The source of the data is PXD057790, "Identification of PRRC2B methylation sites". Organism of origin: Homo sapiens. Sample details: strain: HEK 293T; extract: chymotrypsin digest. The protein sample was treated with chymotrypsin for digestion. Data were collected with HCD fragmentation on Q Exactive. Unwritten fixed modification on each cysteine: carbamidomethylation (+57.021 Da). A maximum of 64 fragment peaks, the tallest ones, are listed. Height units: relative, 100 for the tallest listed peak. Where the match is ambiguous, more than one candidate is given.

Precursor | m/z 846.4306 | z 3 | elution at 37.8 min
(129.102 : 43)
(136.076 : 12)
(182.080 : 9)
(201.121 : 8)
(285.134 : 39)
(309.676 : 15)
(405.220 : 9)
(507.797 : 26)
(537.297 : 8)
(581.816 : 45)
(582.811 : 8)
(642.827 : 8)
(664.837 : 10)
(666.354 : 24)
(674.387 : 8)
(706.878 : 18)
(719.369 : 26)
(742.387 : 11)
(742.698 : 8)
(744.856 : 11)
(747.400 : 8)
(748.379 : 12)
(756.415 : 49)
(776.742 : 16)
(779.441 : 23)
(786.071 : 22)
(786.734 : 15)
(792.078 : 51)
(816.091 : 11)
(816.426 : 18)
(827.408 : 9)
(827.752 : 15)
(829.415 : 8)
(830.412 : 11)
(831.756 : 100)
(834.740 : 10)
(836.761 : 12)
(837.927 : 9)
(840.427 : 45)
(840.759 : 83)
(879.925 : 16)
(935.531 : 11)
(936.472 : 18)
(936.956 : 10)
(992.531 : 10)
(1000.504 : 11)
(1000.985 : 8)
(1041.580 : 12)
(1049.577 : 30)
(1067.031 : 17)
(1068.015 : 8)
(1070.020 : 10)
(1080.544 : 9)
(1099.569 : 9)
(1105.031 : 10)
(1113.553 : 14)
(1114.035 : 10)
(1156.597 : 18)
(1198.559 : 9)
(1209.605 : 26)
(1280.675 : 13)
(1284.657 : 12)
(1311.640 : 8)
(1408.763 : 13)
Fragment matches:
  136.076 Y immonium
  182.080 y1
  309.676 b5++
  405.220 b3
  664.837 b14++
  666.354 y6
  744.856 b15++
  779.441 y7
  840.427 parent-H2O+++
  840.759 parent-NH3+++
  879.925 b19++
  935.531 y9
  936.472 b20++
  1000.504 b22++
  1049.577 y11
  1067.031 y23++
  1070.020 b23-NH3++
  1113.553 b24-NH3++
  1198.559 b13-NH3
  1209.605 y12
  1311.640 b14-NH3
Proposed peptides:
* TFRGRPAGGNGSGLCGGGVLGARSIY, probability 0.90
Monoisotopic mass: 2536.2717 Da
Precursor mass error: -0.7 ppm
Explained intensity: 35%
Backbone bonds with an ion: 9 of 25
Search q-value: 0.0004
Source protein: Protein PRRC2B (PRRC2B, Q5JSZ5)
Species: Homo sapiens
Measured neutral mass: 2536.270 Da
Likely co-fragmented peptide: FHKTVSDLIDQKVY [z=2] - b2 285.134, b10 1156.597, y11 1280.675, b11 1284.657, y12 1408.763